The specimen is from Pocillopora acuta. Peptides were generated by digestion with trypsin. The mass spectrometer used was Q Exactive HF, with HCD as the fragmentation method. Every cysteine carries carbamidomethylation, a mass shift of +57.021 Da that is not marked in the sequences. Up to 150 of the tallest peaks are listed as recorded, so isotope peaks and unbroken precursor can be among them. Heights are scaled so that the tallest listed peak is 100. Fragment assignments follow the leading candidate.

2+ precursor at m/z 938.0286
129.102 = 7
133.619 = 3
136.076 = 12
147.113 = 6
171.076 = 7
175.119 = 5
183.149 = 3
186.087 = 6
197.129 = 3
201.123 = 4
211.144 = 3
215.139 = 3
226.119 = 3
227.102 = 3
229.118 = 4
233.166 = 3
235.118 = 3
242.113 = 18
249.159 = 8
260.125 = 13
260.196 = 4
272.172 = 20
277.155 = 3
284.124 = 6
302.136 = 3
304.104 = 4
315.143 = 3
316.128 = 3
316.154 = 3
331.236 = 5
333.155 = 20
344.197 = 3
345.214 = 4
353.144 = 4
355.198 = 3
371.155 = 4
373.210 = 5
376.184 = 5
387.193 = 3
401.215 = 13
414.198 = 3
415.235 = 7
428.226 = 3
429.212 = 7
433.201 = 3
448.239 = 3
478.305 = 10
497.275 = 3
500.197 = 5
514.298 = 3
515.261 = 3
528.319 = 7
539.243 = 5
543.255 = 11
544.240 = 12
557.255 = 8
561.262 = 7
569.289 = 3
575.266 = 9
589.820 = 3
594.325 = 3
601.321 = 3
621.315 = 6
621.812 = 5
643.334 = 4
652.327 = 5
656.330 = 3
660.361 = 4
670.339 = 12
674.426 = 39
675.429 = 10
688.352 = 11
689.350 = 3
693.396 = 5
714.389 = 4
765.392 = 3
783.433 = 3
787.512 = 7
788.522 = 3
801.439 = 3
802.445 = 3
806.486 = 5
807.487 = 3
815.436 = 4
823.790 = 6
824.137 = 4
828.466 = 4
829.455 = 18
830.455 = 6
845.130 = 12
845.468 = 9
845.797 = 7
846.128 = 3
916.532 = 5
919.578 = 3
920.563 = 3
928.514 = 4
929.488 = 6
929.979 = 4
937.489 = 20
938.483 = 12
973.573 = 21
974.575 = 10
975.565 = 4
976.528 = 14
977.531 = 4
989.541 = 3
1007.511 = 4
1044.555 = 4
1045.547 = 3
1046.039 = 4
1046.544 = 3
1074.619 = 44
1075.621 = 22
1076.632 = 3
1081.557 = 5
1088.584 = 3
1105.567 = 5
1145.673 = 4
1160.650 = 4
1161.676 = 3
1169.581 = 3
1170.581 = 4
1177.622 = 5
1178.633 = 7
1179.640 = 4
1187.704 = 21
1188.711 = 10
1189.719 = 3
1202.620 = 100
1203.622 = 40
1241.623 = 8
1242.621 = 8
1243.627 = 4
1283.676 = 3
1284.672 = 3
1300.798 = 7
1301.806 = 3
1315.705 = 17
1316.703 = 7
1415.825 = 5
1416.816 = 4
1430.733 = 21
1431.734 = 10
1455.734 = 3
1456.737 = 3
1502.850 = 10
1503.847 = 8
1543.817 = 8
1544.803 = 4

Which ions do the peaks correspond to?
y1: 147.113
y2: 260.196
y3: 331.236
y4: 478.305
y6: 674.426
y7: 787.512
y9: 973.573
y10: 1074.619
y11: 1187.704
y12: 1300.798
y13: 1415.825
y14: 1502.850
b3: 260.125
b4: 373.210
b6: 575.266
b7: 688.352
b8: 801.439
y1-H2O: 129.102
b2-H2O: 171.076
b3-H2O: 242.113
b4-H2O: 355.198
b6-H2O: 557.255
b7-H2O: 670.339
b8-H2O: 783.433
a4: 345.214
a7: 660.361
LSD internal: 316.154
PVF internal: 344.197
PVFA internal: 415.235
PVFAL internal: 528.319
y6+i: 675.429
b7+i: 689.350
y7+i: 788.522
b8+i: 802.445
y9+i: 974.575
y10+i: 1075.621
y10+2i: 1076.632
y11+i: 1188.711
y11+2i: 1189.719
y12+i: 1301.806
y14+i: 1503.847

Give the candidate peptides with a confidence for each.
TSALSDLITGEIPVFALK
Assignment confidence: confident, 99%
Close rivals: none found
Probably mixed in: QGFIDLPEFPFALEPR [z=2] - y1 175.119, b2 186.087, y2 272.172, b3 333.155, y3 401.215, y4 514.298, y7 829.455, y8 976.528, y9 1105.567, y10 1202.620, y11 1315.705, y12 1430.733, y13 1543.817